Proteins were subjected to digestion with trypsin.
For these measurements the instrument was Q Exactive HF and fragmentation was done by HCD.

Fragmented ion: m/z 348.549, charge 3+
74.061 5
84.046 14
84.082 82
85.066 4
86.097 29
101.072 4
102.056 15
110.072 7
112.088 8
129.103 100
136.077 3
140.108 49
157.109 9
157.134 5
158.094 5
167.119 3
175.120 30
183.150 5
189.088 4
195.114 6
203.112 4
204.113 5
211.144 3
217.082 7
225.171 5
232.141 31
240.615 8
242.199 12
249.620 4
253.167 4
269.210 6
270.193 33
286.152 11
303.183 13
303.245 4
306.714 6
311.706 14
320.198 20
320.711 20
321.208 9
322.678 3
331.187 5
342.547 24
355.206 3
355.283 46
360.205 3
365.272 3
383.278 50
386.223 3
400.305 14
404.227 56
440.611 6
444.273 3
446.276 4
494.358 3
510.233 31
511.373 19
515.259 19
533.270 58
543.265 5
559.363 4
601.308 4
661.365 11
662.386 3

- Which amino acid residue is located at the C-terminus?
  R (arginine).

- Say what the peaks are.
  84.082 = imm. K-NH3; 533.270 = y4; 404.227 = y3; 383.278 = b3; 355.283 = a3; 270.193 = b2; 175.120 = y1; 86.097 = imm. L/I; 342.547 = prec-H2O+++; 320.711 = b5++; 511.373 = b4; 515.259 = y4-H2O; 102.056 = imm. E; 84.046 = imm. E-H2O; 311.706 = b5-H2O++; 242.199 = a2; 286.152 = y2-NH3; 661.365 = y5; 157.109 = y1-H2O; 112.088 = imm. R-NH3; 74.061 = imm. T; 331.187 = y5++; 158.094 = y1-NH3; 101.072 = imm. Q; 253.167 = b2-NH3; 444.273 = y7++; 365.272 = b3-H2O

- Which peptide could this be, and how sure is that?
  RIIKETQR - 99%

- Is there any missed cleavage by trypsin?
  Missed cleavage count: 2; located after R1 and K4.